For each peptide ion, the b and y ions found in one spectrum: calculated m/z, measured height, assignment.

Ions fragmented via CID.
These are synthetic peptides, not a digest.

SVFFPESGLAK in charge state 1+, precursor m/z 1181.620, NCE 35
388.26	8	y4
475.29	26	y5
481.24	1	b4
604.33	3	y6
701.38	100	y7
707.34	1	b6
794.37	1	b7
848.45	31	y8
851.39	3	b8
964.48	9	b9
995.52	33	y9
1035.51	8	b10
1094.59	1	y10

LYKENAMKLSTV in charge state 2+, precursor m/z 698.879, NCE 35
219.13	10	y2
277.15	5	b2
405.25	10	b3
419.25	10	y4
425.71	10	b7 2+
534.29	35	b4
546.30	20	b9 2+
547.34	45	y5
560.81	100	y10 2+
589.82	50	b10 2+
640.34	60	b11 2+
642.34	40	y11 2+
648.34	10	b5
678.39	35	y6
719.37	20	b6
749.42	15	y7
850.41	30	b7
863.47	40	y8
978.51	25	b8
992.51	50	y9
1091.59	20	b9
1120.60	15	y10
1178.62	20	b10

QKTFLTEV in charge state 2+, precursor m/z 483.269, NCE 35
247.13	9	y2
348.18	23	y3
424.73	100	b7 2+
461.26	73	y4
618.36	9	b5
709.38	9	y6
719.41	9	b6
848.45	18	b7

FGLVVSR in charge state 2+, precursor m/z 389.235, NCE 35
175.12	7	y1
205.10	26	b2
262.15	25	y2
287.19	12	y5 2+
315.70	2	y6 2+
318.18	51	b3
361.22	100	y3
417.25	29	b4
460.29	74	y4
516.32	7	b5
573.37	34	y5
603.35	2	b6
630.39	17	y6

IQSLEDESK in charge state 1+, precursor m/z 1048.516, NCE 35
329.18	2	b3
363.19	7	y3
442.27	4	b4
478.21	30	y4
571.31	6	b5
607.26	23	y5
686.34	14	b6
720.34	24	y6
807.37	100	y7
815.38	13	b7
902.41	15	b8
935.43	5	y8